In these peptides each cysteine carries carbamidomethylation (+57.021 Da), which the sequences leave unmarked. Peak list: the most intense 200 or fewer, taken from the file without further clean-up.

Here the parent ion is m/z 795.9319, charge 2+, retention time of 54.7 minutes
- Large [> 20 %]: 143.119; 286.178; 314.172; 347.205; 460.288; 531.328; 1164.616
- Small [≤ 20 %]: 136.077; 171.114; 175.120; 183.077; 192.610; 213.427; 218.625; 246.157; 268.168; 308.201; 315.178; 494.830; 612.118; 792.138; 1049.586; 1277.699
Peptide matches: {"(ac)-TGLIDYNQLALTAR": "almost certain, 99%"}
Elemental formula: C70H115N19O23
Monoisotopic mass: 1589.8413 Da
Bonds covered: 8 of 13
Protein: Serine hydroxymethyltransferase, mitochondrial (SHMT2, P34897)
Location: 201-214
Protein's organism: Homo sapiens
Observed mass: 1589.849 Da
Fragment assignments: 136.077 (immonium Y) | 143.119 (internal-GL-CO) | 171.114 (internal-GL) | 175.120 (y(1)) | 183.077 (b(2)-H2O) | 246.157 (y(2)) | 286.178 (a(3)) | 314.172 (b(3)) | 315.178 (b(3) M+1) | 347.205 (y(3)) | 460.288 (y(4)) | 531.328 (y(5)) | 1049.586 (y(9)) | 1164.616 (y(10)) | 1277.699 (y(11))

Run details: Taxonomy: Homo sapiens. Enzyme: trypsin. These are HCD spectra.